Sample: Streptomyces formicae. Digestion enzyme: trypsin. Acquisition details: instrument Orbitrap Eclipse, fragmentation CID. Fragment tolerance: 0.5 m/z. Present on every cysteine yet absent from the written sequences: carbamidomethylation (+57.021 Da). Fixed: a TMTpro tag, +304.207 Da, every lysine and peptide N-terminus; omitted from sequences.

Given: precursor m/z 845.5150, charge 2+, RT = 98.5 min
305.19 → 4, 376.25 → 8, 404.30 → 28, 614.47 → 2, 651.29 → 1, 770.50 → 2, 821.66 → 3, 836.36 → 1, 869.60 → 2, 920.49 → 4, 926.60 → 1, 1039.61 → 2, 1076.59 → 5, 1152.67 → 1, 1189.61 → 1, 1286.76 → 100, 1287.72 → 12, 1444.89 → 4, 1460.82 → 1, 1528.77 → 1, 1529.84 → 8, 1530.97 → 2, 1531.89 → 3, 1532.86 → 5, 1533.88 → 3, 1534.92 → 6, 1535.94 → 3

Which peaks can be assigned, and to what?
m/z 651.29: y5
m/z 920.49: y8 +VGI
m/z 1076.59: y10 +GV
m/z 1286.76: y12 +PL
m/z 404.30: b1 +V
m/z 614.47: b3 +PL
m/z 770.50: b5 +GV
m/z 869.60: b6 +V
m/z 926.60: b7 +G
m/z 1039.61: b8 +I
m/z 1152.67: b9 +I
m/z 1444.89: b11 +YE
m/z 376.25: a1
m/z 1287.72: y12 M+1

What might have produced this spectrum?
VPLGVVGIIYEAR (prob. 99%)